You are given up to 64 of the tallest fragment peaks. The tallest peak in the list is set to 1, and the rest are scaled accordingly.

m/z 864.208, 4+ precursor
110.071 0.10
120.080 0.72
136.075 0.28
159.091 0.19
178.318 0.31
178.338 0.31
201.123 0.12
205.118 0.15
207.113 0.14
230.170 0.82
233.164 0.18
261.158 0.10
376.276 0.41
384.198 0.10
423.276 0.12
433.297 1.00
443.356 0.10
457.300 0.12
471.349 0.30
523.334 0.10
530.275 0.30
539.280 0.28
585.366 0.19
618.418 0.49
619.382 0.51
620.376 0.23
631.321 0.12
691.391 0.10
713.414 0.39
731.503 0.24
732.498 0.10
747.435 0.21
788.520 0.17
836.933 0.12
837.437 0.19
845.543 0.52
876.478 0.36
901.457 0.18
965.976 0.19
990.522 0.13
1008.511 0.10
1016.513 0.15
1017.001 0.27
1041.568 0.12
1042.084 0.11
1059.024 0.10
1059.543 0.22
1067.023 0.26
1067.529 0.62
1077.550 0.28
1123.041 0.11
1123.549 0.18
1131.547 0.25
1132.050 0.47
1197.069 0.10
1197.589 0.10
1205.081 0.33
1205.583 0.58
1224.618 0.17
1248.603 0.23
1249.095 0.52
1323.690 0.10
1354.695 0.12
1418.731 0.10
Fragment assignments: 376.276 [y1 +K(+229.16)], 433.297 [y2 +G], 619.382 [y3 +W], 747.435 [y4 +Q], 876.478 [y5 +E], 836.933 [y11(2+)], 901.457 [y12(2+) +E], 965.976 [y13(2+) +E], 1067.023 [y15(2+) +TT], 1131.547 [y16(2+) +E], 1205.081 [y17(2+) +F], 1248.603 [y18(2+) +S], 471.349 [b2 +K(+229.16)L], 618.418 [b3 +F], 731.503 [b4 +I], 788.520 [b5 +G], 845.543 [b6 +G], 423.276 [b6(2+)], 523.334 [b8(2+) +LS], 1123.041 [y16-NH3(2+)], 443.356 [a2], 201.123 [int LS], 233.164 [int LF-CO], 261.158 [int LF], 120.080 [Imm-F], 136.075 [Imm-Y], 159.091 [Imm-W], 230.170 [intact tag], 837.437 [y11(2+) isotope], 1067.529 [y15(2+) isotope], 1123.549 [y16-NH3(2+) isotope], 1132.050 [y16(2+) isotope], 1205.583 [y17(2+) isotope], 1249.095 [y18(2+) isotope]
Peptide candidates:
#1 K(+229.16)LFIGGLSFETTEESLRNYYEQWGK(+229.16) | almost certain, 99%
Modifications: a TMT 6/10/11-plex tag on K1 and a TMT 6/10/11-plex tag on K25 | Elemental formula: C154[13C]8H243N35[15N]2O46 | Theoretical neutral mass: 3452.8022 Da | Share of listed intensity explained: 69% | Bonds covered: 17 of 24 | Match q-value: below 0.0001 | Precursor neutral mass: 3452.803 Da | Order not fixed by the main ion series: K1-L2, S15-Y20

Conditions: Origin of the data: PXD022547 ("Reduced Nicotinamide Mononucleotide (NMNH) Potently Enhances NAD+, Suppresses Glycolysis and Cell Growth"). The analysed material came from Homo sapiens. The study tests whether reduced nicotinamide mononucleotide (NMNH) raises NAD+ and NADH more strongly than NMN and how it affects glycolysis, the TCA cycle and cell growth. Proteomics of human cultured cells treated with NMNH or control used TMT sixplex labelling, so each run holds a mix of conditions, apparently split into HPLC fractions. Recorded for this sample: material: cultured cells. The proteins had been digested by trypsin. Mass spectrometer: Orbitrap Fusion Lumos. Fragmentation method: HCD.